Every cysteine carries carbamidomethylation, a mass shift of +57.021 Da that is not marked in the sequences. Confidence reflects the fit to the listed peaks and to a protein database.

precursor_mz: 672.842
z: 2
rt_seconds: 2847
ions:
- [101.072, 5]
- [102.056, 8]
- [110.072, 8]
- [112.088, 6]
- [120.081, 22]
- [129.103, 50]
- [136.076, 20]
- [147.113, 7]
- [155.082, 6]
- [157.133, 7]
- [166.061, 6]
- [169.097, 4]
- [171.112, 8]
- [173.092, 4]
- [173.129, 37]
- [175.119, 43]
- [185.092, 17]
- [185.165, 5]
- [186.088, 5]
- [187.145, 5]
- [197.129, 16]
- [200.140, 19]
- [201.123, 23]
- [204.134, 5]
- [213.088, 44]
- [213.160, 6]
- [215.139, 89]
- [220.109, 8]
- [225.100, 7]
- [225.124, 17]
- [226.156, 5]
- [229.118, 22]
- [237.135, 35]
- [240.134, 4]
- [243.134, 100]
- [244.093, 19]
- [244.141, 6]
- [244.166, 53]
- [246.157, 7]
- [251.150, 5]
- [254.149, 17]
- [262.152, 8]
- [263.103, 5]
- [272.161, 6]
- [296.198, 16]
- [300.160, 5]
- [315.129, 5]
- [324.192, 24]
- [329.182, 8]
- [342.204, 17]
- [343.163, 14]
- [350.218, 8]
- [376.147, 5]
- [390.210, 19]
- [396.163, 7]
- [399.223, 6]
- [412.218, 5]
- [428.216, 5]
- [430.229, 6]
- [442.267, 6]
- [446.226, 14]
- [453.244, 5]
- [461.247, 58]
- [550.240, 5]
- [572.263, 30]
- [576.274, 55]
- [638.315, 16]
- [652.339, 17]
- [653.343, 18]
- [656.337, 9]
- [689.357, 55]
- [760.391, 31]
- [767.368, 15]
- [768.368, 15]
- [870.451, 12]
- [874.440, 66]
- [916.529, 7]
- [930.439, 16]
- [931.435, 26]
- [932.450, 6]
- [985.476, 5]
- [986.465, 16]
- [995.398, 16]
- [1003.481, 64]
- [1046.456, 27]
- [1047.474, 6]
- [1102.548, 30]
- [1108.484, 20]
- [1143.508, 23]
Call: ELVENALDAGASR, probability 0.99
Mods: none; Molecular formula: C55H93N17O22; Calculated monoisotopic mass: 1343.6681 Da; Explained intensity: 51%; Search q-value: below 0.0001; Observed mass: 1343.669 Da; Residues whose order the peaks leave open: E1-L2, G10-A11
Annotation:
102.056,a1
112.088,R-NH3 immonium
175.119,y1
185.165,int(LV-CO)
186.088,int(NA)
201.123,int(VE-CO)
213.160,int(LV)
215.139,a2
225.124,b2-H2O
229.118,int(VE)
243.134,b2
244.093,int(EN)
244.141,y2-H2O
262.152,y2
315.129,int(ENA)
324.192,b3-H2O
342.204,b3
343.163,int(VEN)
390.210,y4
428.216,int(ENAL)
461.247,y5
576.274,y6
638.315,b6-H2O
689.357,y7
760.391,y8
874.440,y9
985.476,y10-H2O
986.465,y10-NH3
1003.481,y10
1102.548,y11

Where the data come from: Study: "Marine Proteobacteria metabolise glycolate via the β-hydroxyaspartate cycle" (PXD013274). Sample species: Paracoccus denitrificans PD1222. Sample conditions: strain: PD1222; material: cells; time: mid-exponential phase; extract: SDS lysate, tryptic peptides (SP3). Proteolysis: trypsin. Instrument: Q Exactive.